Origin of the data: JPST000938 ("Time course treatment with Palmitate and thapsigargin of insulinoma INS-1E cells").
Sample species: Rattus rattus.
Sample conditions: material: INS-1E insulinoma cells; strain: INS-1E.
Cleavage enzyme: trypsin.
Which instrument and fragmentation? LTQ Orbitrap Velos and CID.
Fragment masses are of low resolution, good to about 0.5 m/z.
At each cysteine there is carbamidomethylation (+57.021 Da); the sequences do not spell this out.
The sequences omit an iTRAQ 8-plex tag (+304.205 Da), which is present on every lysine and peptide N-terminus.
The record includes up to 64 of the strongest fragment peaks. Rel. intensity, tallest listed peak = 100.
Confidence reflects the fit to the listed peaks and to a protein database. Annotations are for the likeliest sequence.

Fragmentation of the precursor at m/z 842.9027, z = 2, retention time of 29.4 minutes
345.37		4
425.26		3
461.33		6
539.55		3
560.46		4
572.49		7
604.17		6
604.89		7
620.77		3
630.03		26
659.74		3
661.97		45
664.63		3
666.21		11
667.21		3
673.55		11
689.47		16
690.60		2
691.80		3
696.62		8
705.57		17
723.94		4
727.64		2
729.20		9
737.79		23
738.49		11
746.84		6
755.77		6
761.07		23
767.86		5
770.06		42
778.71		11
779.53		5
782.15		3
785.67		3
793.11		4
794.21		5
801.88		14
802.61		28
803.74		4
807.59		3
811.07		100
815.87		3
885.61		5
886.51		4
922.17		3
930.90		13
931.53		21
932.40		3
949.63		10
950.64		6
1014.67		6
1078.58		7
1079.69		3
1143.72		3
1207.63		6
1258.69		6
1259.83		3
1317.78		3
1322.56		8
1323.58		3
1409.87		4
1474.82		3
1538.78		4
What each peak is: 461.33: b1 | 560.46: b2 | 689.47: b3 | 802.61: b4 | 949.63: b5 | 1078.58: b6 | 1207.63: b7 | 1322.56: b8 | 661.97: b8²⁺ | 1409.87: b9 | 705.57: b9²⁺ | 1538.78: b10 | 770.06: b10²⁺ | 785.67: b4-NH3 | 931.53: b5-H2O | 761.07: b10-H2O²⁺ | 690.60: b3+i | 803.74: b4+i | 950.64: b5+i | 1079.69: b6+i | 1323.58: b8+i
Best candidate: RVEIM[Oxidation]EEDSEQ (0.99)
Modified residues: oxidation on M5; Elemental formula: C61[13C]7H113N18[15N]O28S; Precursor mass error: -1.2 ppm; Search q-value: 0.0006; Protein match: Ubiquitin carboxyl-terminal hydrolase (Usp14, Q5U2N2); Protein positions: 483-493; Neutral mass: 1683.791 Da